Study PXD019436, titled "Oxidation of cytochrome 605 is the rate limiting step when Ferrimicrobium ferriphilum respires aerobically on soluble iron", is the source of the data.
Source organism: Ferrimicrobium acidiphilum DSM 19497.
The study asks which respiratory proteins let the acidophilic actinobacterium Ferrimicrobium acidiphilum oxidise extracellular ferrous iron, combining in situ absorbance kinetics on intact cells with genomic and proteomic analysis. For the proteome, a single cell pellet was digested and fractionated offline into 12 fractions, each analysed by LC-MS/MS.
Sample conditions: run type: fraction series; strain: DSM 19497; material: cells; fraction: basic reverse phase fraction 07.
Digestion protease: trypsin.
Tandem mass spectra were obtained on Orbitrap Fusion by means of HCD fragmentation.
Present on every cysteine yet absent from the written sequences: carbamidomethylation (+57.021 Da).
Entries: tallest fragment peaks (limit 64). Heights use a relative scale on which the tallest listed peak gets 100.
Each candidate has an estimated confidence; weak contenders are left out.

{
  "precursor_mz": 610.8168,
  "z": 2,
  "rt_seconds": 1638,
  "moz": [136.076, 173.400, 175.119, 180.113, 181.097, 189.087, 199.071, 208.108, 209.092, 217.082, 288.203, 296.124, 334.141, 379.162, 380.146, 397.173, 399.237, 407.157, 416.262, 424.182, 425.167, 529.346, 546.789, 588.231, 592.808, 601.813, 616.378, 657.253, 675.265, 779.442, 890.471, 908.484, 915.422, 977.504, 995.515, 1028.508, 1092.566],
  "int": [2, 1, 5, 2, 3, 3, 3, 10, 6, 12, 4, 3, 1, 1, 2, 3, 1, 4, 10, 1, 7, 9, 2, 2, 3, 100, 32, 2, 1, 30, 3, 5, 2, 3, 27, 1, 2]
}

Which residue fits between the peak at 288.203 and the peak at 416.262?
The gap comes to 128.059. The residue that fits is glutamine (Q), residue mass 128.059.

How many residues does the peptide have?
10 residues long.

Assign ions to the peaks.
175.119 y1 | 288.203 y2 | 416.262 y3 | 529.346 y4 | 616.378 y5 | 779.442 y6 | 908.484 y7 | 995.515 y8 | 1092.566 y9 | 546.789 y9++ | 399.237 y3-NH3 | 890.471 y7-H2O | 977.504 y8-H2O | 208.108 b2-H2O | 209.092 b2-NH3 | 296.124 b3-NH3 | 424.182 b4-H2O | 425.167 b4-NH3 | 588.231 b5-NH3 | 675.265 b6-NH3 | 915.422 b8-H2O | 1028.508 b9-H2O | 601.813 precursor-H2O++ | 189.087 internal SE-CO | 199.071 internal SE-H2O | 217.082 internal SE | 380.146 internal SEY | 136.076 imm Y

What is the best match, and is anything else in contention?
QPSEYSIQLR [99%]

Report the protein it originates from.
Small ribosomal subunit protein uS4 (rpsD, A0A0D8FYR5), residues 50 to 59.